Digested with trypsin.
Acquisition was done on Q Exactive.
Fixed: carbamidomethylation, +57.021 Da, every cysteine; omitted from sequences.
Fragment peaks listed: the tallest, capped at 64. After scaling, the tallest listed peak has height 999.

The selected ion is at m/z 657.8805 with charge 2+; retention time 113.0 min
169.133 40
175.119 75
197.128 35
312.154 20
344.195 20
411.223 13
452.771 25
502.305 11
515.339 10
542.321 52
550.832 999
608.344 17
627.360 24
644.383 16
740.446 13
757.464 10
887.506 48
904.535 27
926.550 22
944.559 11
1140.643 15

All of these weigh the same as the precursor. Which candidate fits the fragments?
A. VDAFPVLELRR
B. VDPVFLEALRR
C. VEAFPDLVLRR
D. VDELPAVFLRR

B
Compare the matched b and y ions: 4 for A, 12 for B, 3 for C and 4 for D.

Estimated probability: 99%
Identified fragments: int PV-CO = 169.133, y1+ = 175.119, int PV = 197.128, b3+ = 312.154, int PVF = 344.195, b4+ = 411.223, y7++ = 452.771, y8++ = 502.305, y4+ = 515.339, y9-NH3++ = 542.321, y9++ = 550.832, y10++ = 608.344, y5-NH3+ = 627.360, y5+ = 644.383, y6-NH3+ = 740.446, y6+ = 757.464, y7-NH3+ = 887.506, y7+ = 904.535, b10+ = 1140.643